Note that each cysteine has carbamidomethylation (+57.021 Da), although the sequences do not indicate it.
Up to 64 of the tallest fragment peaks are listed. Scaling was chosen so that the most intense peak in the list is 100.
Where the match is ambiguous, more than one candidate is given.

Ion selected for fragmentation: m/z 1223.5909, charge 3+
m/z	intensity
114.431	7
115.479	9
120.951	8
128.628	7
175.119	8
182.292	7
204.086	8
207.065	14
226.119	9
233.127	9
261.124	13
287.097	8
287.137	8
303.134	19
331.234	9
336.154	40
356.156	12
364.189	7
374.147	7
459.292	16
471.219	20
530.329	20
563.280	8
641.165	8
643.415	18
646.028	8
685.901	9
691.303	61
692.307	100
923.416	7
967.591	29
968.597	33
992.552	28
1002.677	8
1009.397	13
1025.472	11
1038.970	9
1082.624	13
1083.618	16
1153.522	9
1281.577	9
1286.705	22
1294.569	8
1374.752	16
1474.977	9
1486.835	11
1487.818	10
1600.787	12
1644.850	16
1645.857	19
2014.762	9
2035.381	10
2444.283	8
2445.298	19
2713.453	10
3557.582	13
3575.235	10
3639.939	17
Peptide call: LAGNN(deam)PQGGSQQQQQQQQNM(ox)LSGFDPQVLAQALK - 50%; alternatively LAGN(deam)NPQGGSQQQQQQQQNM(ox)LSGFDPQVLAQALK - 40%
Localization is not certain.
Observed mass: 3667.751 Da
Assigned peaks, taking the likeliest candidate: 331.234 = y3 | 459.292 = y4 | 530.329 = y5 | 643.415 = y6 | 967.591 = y9 | 1082.624 = y10 | 1286.705 = y12 | 1486.835 = y14 | 471.219 = b5 | 1025.472 = b11 | 1153.522 = b12 | 1281.577 = b13 | 287.097 = GNN(deam) internal | 968.597 = y9 iso1 | 1083.618 = y10 iso1

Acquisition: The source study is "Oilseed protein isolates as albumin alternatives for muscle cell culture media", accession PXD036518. Experimental condition: organism: Brassica napus; material: rapeseed protein isolate; extract: alkaline extraction, acid precipitation, soluble at pH 7.2, ultrafiltration 3 kDa. Proteolytic enzyme: trypsin. Instrument used: Orbitrap Exploris 480. Fragmentation used: HCD.